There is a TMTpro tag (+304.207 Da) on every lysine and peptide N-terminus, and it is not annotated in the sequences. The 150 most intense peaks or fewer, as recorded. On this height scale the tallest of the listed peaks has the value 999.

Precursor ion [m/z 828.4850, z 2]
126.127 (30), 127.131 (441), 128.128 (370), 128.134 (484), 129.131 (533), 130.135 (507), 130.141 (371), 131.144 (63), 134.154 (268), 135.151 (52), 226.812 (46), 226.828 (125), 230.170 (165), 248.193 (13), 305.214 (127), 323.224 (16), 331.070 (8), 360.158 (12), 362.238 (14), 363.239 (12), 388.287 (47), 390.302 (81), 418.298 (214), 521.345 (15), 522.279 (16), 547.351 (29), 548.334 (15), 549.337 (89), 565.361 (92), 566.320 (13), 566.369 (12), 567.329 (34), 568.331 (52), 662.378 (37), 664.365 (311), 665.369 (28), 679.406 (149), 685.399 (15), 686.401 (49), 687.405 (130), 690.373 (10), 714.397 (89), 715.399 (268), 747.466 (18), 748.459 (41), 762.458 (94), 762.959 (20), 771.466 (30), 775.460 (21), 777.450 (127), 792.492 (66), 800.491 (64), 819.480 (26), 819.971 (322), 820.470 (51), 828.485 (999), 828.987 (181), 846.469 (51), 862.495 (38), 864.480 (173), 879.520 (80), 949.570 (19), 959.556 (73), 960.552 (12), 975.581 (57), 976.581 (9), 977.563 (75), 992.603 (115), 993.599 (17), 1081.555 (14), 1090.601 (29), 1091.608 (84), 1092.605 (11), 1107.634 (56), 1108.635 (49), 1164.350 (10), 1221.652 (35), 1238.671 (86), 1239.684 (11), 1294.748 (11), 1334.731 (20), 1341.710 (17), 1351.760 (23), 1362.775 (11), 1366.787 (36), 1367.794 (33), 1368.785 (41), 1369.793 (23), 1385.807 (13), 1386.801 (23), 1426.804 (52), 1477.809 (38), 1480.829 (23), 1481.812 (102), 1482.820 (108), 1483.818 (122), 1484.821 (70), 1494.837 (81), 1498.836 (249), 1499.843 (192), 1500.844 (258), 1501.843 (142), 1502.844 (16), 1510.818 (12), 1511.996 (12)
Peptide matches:
- LMDLSINKN: 99%
Mass error: -1.1 ppm | Intensity explained: 71% | Bond coverage: 8 of 8 | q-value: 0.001 | Peptide ends: one end was not made by the enzyme | Order not shown by the fragments: none
Peak identities: tag reporter (126.127); tag reporter (127.131); tag reporter (128.128); tag reporter (128.134); tag reporter (129.131); tag reporter (130.135); tag reporter (130.141); tag reporter (131.144); tag reporter (134.154); tag reporter (135.151); tag ion (305.214); int MDL (360.158); a1 (390.302); b1 (418.298); a2 (521.345); y2-H2O (547.351); y2-NH3 (548.334); b2 (549.337); y2 (565.361); y2 isotope (566.369); y3-NH3 (662.378); b3 (664.365); b3 isotope (665.369); y3 (679.406); int SINK (747.466); b8++ (762.458); b8++ isotope (762.959); y4-NH3 (775.460); b4 (777.450); y4 (792.492); precursor-H2O++ (819.480); precursor-NH3++ (819.971); precursor-NH3++ isotope (820.470); precursor++ (828.485); precursor++ isotope (828.987); b5-H2O (846.469); y5-NH3 (862.495); b5 (864.480); y5 (879.520); a6 (949.570); b6-H2O (959.556); b6-H2O isotope (960.552); y6-NH3 (975.581); y6-NH3 isotope (976.581); b6 (977.563); y6 (992.603); y6 isotope (993.599); y7-NH3 (1090.601); b7 (1091.608); b7 isotope (1092.605); y7 (1107.634); y7 isotope (1108.635); y8-NH3 (1221.652); y8 (1238.671); y8 isotope (1239.684)

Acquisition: Protease: trypsin. The spectra were recorded on Orbitrap Fusion Lumos.